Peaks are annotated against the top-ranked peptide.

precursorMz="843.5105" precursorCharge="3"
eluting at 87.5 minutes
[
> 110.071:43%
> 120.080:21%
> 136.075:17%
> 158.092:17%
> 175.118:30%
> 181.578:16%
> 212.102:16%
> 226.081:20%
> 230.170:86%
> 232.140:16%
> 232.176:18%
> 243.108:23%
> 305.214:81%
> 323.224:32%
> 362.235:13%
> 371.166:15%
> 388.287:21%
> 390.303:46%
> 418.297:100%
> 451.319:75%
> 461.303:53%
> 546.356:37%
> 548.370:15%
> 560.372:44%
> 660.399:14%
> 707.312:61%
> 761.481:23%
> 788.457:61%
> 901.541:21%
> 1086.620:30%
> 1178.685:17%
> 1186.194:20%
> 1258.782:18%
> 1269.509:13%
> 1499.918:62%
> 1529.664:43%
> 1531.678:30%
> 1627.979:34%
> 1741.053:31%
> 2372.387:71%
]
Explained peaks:
| m/z | ion |
|---|---|
| 451.319 | y1 |
| 761.481 | y4 |
| 1258.782 | y8 |
| 1499.918 | y11 |
| 1627.979 | y12 |
| 1741.053 | y13 |
| 418.297 | b1 |
| 546.356 | b2 |
| 660.399 | b3 |
| 788.457 | b4 |
| 901.541 | b5 |
| 1086.620 | b7 |
| 390.303 | a1 |
| 371.166 | internal-QNQ |
| 305.214 | whole tag |
Peptide call: [TMTpro]-LQNQLQGAIVIERPNVK[TMTpro]
Confidence: 99%
Calculated mass: 2527.5095 Da | Precursor mass error: +0.1 ppm | Matched intensity: 46% | Bond coverage: 10 of 16 | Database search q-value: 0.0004 | Source protein: Vacuolar protein sorting-associated protein 4B (Vps4b, P46467) | Neutral mass: 2527.510 Da

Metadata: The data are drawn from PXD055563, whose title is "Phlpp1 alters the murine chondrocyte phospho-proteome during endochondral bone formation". Sampled organism(s): Mus musculus. The protease used was trypsin. Data acquired on Orbitrap Fusion Lumos.